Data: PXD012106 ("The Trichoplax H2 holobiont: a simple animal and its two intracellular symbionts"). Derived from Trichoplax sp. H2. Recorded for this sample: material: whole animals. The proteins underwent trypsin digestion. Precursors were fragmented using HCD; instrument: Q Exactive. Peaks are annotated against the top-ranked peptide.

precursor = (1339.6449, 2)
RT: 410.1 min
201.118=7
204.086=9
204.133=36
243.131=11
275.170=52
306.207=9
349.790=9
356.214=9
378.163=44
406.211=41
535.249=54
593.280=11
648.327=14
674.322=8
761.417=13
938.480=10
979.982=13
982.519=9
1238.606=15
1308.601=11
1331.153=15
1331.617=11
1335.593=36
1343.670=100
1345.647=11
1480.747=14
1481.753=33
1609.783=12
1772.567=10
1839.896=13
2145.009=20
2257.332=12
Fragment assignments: 204.133 -> y(2) +GK; 275.170 -> y(3) +A; 406.211 -> y(4) +M; 535.249 -> y(5) +E; 648.327 -> y(6) +L; 761.417 -> y(7) +L; 1343.670 -> y(13); 1480.747 -> y(14) +H; 1609.783 -> y(15) +E; 1839.896 -> y(17) +MV; 378.163 -> b(3) +VYD; 1335.593 -> b(11); 674.322 -> b(6)-H2O; 1331.153 -> prec-NH3^2+; 243.131 -> int EI; 356.214 -> int EIL
Hits:
1) VYDVTNFMVEHPGGEEILLEMAGK	90%
Modifications: none | Chemical formula: C119H184N28O38S2 | Precursor error: -0.6 ppm | Share of listed intensity explained: 70% | Cleavages seen: 11 of 23 | Source protein: Cytochrome b5 (TRIADDRAFT_9293, B3SCI3) | Location: 25-48